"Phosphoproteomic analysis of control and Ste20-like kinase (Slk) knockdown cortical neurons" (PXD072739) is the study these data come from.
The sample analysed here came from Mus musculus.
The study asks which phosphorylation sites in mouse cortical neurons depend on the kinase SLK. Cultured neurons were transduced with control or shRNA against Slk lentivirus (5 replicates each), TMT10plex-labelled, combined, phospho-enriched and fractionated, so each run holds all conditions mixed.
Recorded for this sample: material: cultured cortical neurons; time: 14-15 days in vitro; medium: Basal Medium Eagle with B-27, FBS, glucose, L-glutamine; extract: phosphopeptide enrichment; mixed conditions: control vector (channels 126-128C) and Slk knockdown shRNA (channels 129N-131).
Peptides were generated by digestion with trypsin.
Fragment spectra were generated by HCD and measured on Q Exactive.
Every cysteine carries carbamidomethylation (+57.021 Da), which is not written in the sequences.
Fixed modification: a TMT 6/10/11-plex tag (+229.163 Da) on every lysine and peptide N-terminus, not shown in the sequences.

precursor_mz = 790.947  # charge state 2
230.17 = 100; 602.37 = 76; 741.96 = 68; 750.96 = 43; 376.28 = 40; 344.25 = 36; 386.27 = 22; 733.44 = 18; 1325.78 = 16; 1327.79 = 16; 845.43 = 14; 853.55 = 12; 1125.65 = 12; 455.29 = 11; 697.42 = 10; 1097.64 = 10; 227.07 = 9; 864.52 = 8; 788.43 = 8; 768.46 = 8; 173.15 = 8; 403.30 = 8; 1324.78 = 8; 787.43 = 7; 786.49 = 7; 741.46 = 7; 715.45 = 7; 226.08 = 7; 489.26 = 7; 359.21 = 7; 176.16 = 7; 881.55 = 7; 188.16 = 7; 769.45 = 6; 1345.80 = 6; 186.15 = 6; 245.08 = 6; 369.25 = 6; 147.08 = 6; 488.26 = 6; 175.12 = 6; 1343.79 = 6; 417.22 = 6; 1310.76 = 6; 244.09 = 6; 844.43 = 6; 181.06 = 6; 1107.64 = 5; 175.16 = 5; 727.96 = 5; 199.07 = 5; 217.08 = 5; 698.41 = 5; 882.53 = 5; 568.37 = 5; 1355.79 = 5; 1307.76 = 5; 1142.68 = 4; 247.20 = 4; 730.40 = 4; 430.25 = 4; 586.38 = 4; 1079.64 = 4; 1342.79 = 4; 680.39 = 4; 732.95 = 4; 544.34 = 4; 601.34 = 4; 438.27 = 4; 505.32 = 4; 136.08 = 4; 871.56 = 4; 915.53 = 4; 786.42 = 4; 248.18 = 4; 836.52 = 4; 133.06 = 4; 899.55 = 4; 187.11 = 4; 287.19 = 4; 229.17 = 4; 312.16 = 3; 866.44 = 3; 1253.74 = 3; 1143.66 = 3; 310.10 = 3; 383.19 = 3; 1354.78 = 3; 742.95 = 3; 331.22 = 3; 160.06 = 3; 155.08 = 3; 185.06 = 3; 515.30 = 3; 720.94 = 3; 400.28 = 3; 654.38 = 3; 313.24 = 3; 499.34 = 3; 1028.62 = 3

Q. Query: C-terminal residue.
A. That is lysine (K).

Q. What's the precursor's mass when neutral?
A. 1579.879 Da, calculated as (m/z − 1.00728) × 2.

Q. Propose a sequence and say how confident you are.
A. RS[Phospho]LEAIPEK [high, 99%]

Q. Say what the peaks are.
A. y1 = 376.28, y2 = 505.32, y3 = 602.37, y4 = 715.45, y5 = 786.49, y6 = 915.53, y7 = 1028.62, b1 = 386.27, b5 = 866.44, y8-H3PO4 = 1097.64, b2-H3PO4 = 455.29, b3-H3PO4 = 568.37, b4-H3PO4 = 697.42, b5-H3PO4 = 768.46, b6-H3PO4 = 881.55, b8-H3PO4 = 1107.64, precursor-H3PO4++ = 741.96, tag ion = 230.17

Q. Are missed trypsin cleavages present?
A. The missed-cleavage count is 1, with no cut after R1.